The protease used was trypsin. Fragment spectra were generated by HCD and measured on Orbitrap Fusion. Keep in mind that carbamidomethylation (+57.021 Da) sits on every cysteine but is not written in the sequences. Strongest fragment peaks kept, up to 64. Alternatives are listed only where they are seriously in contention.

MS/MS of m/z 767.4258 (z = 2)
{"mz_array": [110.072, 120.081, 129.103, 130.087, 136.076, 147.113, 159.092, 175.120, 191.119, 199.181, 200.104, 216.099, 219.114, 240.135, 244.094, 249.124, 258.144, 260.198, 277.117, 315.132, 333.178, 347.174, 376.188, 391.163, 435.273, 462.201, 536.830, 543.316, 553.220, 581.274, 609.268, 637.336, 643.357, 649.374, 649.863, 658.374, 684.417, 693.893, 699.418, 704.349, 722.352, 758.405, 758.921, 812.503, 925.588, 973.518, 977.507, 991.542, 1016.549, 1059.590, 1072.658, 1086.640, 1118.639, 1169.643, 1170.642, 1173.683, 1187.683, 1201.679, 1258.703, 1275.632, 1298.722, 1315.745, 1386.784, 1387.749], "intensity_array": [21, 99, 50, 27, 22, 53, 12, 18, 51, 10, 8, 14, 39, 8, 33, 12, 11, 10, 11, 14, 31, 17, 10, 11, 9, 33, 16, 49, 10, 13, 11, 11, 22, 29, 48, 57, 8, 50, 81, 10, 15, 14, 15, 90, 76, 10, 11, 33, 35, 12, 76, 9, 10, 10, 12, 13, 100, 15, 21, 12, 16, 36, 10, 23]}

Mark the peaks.
y1 +K: 147.113
y3 +GE: 333.178
y5 +PI: 543.316
y6 +R: 699.418
y7 +I: 812.503
y8 +L: 925.588
y9 +F: 1072.658
y9++: 536.830
y10 +D: 1187.683
y11 +Q: 1315.745
y11++: 658.374
y12 +A: 1386.784
y12++: 693.893
b2 +FA: 219.114
b3 +Q: 347.174
b4 +D: 462.201
b5 +F: 609.268
b6 +L: 722.352
b8 +IR: 991.542
b10 +PI: 1201.679
b11 +G: 1258.703
b12 +E: 1387.749
y1-H2O: 129.103
y1-NH3: 130.087
y2-H2O: 258.144
y11-NH3: 1298.722
y11-H2O++: 649.374
y11-NH3++: 649.863
b6-H2O: 704.349
a2: 191.119
a5: 581.274
a10: 1173.683
precursor-NH3++: 758.921
internal-AQ: 200.104
internal-QD-CO: 216.099
internal-QD: 244.094
internal-AQD: 315.132
internal-DFL: 376.188
internal-QDF: 391.163
immonium F: 120.081

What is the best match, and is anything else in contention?
FAQDFLIRPIGEK (prob. 99%)

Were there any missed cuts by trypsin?
Missed sites: 0.

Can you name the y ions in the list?
y1, y3, y5, y6, y7, y8, y9, y10, y11 and y12.

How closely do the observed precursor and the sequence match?
The deviation from the calculated m/z of 767.4248 is +1.3 ppm.